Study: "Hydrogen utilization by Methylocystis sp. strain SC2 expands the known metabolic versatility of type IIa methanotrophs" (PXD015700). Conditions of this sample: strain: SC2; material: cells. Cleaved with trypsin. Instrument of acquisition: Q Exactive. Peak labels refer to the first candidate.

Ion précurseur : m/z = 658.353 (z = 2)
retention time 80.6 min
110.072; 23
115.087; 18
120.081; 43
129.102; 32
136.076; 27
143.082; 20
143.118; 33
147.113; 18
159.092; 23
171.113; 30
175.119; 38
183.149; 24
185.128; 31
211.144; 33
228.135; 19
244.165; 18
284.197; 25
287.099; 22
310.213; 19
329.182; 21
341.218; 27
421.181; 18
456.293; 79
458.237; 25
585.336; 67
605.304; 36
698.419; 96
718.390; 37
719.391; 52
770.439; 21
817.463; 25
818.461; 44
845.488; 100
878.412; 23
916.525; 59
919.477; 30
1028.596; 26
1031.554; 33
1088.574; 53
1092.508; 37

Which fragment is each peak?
{"y1": 175.119, "y4": 456.293, "y5": 585.336, "y6": 698.419, "y7": 845.488, "y8": 916.525, "y9": 1031.554, "y10": 1088.574, "b3": 228.135, "int(GL-CO)": 143.118, "int(GL)": 171.113, "int(AL)": 185.128, "imm. F": 120.081}

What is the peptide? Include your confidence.
GGLGDAFIEPALR (firm)
Probably co-isolated: DGNPLVIFPEGR, 2+, precursor 657.35. Ions: b3 287.099, y4 458.237, y5 605.304, y6 718.390